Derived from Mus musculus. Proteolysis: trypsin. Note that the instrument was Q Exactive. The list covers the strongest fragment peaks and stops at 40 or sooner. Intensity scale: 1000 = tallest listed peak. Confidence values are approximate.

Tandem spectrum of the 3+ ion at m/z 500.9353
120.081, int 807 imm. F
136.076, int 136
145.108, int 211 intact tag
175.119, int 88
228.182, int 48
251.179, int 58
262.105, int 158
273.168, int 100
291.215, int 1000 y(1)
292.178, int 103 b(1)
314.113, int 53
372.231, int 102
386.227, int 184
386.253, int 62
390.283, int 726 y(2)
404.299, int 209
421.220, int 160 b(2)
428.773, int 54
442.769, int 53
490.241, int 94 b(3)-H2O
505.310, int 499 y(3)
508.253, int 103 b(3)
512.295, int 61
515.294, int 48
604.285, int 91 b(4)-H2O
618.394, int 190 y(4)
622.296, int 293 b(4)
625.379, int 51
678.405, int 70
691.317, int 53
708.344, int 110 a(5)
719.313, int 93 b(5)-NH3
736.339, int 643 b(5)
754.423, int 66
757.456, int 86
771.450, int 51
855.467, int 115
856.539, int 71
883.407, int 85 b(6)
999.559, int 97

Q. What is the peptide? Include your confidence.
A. [+144.1021]-FESNNFLDVK[+144.1021]
Confidence: very strong, 99%

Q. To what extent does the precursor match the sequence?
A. The m/z calculates to 500.9361, so the error is -1.5 ppm.

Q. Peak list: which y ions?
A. y1, y2, y3 and y4.

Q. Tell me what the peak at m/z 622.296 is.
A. m/z 622.296, ion b(4), the first 4 residues (FESN), charge 1+.